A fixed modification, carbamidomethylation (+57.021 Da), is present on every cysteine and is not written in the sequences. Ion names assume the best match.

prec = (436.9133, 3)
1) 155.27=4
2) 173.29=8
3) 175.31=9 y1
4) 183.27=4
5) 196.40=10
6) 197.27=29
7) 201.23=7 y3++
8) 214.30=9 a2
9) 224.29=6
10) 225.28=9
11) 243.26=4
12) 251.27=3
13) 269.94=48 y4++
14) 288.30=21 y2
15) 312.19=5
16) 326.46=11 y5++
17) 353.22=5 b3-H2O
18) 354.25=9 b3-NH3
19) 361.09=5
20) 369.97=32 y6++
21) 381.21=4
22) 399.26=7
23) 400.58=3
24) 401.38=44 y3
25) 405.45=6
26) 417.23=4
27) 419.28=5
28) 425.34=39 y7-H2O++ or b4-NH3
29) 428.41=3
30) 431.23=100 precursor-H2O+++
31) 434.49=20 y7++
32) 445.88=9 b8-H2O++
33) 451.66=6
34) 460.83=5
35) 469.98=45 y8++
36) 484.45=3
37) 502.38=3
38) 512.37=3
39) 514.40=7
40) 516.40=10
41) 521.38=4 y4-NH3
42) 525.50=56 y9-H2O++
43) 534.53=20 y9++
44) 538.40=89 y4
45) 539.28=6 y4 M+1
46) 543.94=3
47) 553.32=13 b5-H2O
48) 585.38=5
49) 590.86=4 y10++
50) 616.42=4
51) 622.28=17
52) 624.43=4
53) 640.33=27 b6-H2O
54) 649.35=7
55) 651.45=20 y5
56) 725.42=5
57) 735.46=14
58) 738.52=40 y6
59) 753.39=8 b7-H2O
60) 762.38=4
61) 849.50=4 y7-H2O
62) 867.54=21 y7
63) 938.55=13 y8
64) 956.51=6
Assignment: QLEAESIHILR (99%)
PTMs: none | Elemental formula: C57H97N17O18 | Bond coverage: 10 of 10 | Neutral mass: 1307.718 Da | Order not shown by the fragments: none

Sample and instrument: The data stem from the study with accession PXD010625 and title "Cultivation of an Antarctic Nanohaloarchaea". The sample: run type: fraction series; organism: Candidatus Nanohaloarchaeum antarcticus with Halorubrum lacusprofundi (enrichment co-culture); material: cells (whole cell protein extract); extract: SDS-PAGE gel slice, in-gel trypsin digest; fraction: gel slice below 52 kDa. The proteins were cleaved with trypsin. Instrument used: Orbitrap Fusion Lumos. Fragment m/z values are accurate only to about 0.5.